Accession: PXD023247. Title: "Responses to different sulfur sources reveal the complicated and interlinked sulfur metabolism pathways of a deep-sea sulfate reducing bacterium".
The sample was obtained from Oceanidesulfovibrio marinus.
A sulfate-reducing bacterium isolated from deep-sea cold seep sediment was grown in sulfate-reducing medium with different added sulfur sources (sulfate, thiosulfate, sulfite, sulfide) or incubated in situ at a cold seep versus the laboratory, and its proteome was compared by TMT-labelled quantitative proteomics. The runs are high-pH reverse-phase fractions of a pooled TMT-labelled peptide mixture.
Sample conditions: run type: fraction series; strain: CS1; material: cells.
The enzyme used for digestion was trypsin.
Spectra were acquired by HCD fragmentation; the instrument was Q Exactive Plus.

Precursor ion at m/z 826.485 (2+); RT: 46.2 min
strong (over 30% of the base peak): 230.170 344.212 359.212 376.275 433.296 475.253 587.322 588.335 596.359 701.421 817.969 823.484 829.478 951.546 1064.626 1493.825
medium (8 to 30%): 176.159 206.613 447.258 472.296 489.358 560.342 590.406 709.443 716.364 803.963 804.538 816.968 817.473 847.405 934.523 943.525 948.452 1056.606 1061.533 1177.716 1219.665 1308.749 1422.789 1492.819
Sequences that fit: {"(+229.16)-NMLLQNLYGK(+229.16)": "99%"}
Modifications: a TMT 6/10/11-plex tag on the N-terminus and a TMT 6/10/11-plex tag on K10
Chemical formula: C69[13C]8H128N16[15N]2O19S
Bonds covered: 9 of 9
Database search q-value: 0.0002
Organism: Oceanidesulfovibrio marinus
Residues whose order the peaks leave open: none
Matched peaks: 230.170 [tag ion]; 344.212 [b1]; 376.275 [y1]; 433.296 [y2]; 447.258 [a2]; 475.253 [b2]; 560.342 [a3]; 588.335 [b3]; 596.359 [y3]; 701.421 [b4]; 709.443 [y4]; 817.473 [p-H2O^2+]; 817.969 [p-NH3^2+]; 823.484 [y5]; 829.478 [b5]; 934.523 [y6-NH3]; 943.525 [b6]; 951.546 [y6]; 1056.606 [b7]; 1064.626 [y7]; 1177.716 [y8]; 1219.665 [b8]; 1308.749 [y9]